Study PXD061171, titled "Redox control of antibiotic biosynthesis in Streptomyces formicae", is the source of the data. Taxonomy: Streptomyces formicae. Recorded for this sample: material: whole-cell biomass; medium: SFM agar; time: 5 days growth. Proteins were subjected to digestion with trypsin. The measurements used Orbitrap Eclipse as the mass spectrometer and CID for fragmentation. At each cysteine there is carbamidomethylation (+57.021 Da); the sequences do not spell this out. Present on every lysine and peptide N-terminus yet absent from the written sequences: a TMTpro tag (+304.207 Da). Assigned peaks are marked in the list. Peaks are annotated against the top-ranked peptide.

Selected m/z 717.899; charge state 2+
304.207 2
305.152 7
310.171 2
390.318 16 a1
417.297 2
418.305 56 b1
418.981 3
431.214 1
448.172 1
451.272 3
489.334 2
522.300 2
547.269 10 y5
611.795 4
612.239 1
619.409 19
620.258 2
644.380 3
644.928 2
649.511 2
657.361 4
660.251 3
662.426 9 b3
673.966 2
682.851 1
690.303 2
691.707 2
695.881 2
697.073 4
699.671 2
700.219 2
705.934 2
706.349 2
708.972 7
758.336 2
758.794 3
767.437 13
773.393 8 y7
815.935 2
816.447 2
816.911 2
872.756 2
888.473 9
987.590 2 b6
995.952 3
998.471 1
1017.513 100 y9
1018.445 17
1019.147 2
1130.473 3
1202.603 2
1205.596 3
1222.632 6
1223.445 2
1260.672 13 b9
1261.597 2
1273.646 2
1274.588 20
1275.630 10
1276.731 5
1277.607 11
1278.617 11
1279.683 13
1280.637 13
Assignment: LPFPEVTGDR, 0.99
Calculated monoisotopic mass: 1433.7839 Da; Matched intensity: 46%; Cleavages seen: 5 of 9; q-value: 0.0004; Protein: Mycothiol-dependent maleylpyruvate isomerase metal-binding domain-containing protein (KY5_0860, A0A291Q2Y7); Organism: Streptomyces formicae; Neutral mass: 1433.783 Da; Order not shown by the fragments: P2-F3, P4-E5, T7-D9